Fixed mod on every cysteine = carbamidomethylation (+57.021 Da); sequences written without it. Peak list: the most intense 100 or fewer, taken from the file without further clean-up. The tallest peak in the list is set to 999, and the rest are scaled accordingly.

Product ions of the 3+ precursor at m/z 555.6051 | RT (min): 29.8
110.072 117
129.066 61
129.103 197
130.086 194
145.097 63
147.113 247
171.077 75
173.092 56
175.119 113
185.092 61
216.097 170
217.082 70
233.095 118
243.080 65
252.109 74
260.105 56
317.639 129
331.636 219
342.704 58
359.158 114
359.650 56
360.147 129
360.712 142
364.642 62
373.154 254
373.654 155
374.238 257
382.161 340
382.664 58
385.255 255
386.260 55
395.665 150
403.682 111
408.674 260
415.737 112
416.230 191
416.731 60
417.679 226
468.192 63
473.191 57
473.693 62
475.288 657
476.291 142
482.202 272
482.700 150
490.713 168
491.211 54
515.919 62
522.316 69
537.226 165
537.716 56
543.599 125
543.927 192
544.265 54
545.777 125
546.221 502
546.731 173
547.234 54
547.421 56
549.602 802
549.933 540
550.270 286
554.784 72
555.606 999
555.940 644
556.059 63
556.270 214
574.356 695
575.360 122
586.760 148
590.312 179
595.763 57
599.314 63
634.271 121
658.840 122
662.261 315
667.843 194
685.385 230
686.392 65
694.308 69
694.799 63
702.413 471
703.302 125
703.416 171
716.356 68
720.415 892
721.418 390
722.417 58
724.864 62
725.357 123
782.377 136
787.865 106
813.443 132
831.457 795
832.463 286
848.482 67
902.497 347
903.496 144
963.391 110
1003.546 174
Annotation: 110.072 [immonium H], 129.103 [y_1-H2O], 130.086 [y_1-NH3], 145.097 [TA-CO internal], 147.113 [y_1], 173.092 [TA internal], 216.097 [b_2], 331.636 [b_6 2+], 342.704 [y_7-H2O 2+], 373.154 [b_7-H2O 2+], 373.654 [b_7-H2O 2+ 13C], 374.238 [y_4], 382.161 [b_7 2+], 382.664 [b_7 2+ 13C], 408.674 [b_8-H2O 2+], 416.230 [y_8 2+], 416.731 [y_8 2+ 13C], 417.679 [b_8 2+], 473.191 [b_9-H2O 2+], 473.693 [b_9-NH3 2+], 475.288 [y_5], 476.291 [y_5 13C], 482.202 [b_9 2+], 482.700 [b_9 2+ 13C], 537.226 [b_10-H2O 2+], 537.716 [b_10-NH3 2+], 546.221 [b_10 2+], 549.602 [precursor-H2O 3+], 549.933 [precursor-H2O 3+ 13C], 550.270 [precursor-H2O 3+ 13C2], 555.606 [precursor 3+], 555.940 [precursor 3+ 13C], 556.270 [precursor 3+ 13C2], 574.356 [y_6], 575.360 [y_6 13C], 586.760 [b_11-H2O 2+], 590.312 [y_12-H2O 2+], 595.763 [b_11 2+], 599.314 [y_12 2+], 634.271 [a_6], 658.840 [y_13-H2O 2+], 662.261 [b_6], 667.843 [y_13 2+], 685.385 [y_7-NH3], 686.392 [y_7-NH3 13C], 694.308 [b_14-H2O 2+], 694.799 [b_14-NH3 2+], 702.413 [y_7], 703.302 [b_14 2+], 703.416 [y_7 13C], 716.356 [y_14-H2O 2+], 725.357 [y_14 2+], 782.377 [y_15 2+], 813.443 [y_8-H2O], 831.457 [y_8], 832.463 [y_8 13C], 902.497 [y_9], 903.496 [y_9 13C], 963.391 [b_9], 1003.546 [y_10]
Candidate peptides:
1) TNN(deam)HGHTAEQVTGGIK (70%)
2) TN(deam)NHGHTAEQVTGGIK (30%)
Localization is not certain.
From protein: Platelet-activating factor acetylhydrolase IB subunit alpha1 (PAFAH1B3, Q15102)
Residues: 103-118
Species: Homo sapiens

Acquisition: Taxon: Homo sapiens. The peptide ions were fragmented by HCD.